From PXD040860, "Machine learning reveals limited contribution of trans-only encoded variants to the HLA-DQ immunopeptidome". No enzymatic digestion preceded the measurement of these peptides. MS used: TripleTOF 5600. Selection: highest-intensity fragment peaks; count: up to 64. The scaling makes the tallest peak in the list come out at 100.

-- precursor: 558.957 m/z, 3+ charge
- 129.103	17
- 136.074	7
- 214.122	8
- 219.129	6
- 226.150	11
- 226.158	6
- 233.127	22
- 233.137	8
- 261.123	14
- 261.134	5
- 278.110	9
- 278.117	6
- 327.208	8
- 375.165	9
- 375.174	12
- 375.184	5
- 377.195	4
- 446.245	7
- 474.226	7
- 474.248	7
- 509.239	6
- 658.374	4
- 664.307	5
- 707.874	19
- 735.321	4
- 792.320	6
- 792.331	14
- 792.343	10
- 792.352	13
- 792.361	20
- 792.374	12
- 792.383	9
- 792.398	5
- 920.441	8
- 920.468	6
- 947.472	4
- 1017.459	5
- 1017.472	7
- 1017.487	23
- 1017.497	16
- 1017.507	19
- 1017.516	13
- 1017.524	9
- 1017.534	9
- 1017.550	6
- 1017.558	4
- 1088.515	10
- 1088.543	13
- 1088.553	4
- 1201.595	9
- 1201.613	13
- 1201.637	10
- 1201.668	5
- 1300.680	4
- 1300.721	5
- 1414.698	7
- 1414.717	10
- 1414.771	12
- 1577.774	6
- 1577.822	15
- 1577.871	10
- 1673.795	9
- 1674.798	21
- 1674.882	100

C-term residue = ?
D, that is, aspartate.

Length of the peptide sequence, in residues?
It has 16 residues.

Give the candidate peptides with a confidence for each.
{"PYNVLAPKGASGTRED": 0.99}

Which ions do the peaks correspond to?
664.31 y6 | 735.32 y7 | 792.35 y8 | 920.44 y9 | 1017.50 y10 | 509.24 y10^2+ | 1088.54 y11 | 1201.61 y12 | 1300.68 y13 | 1414.72 y14 | 707.87 y14^2+ | 1577.77 y15 | 261.12 b2 | 375.17 b3 | 474.23 b4 | 658.37 b6 | 233.13 a2 | 446.25 a4 | 136.07 imm Y

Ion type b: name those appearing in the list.
b2, b3, b4 and b6.

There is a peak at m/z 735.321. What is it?
m/z 735.321 represents y7, namely the last 7 residues (ASGTRED), charge 1+.

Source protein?
Cytochrome c oxidase subunit 5B, mitochondrial (COX5B, P10606), residues 61 to 76.

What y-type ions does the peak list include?
y6, y7, y8, y9, y10, y11, y12, y13, y14 and y15.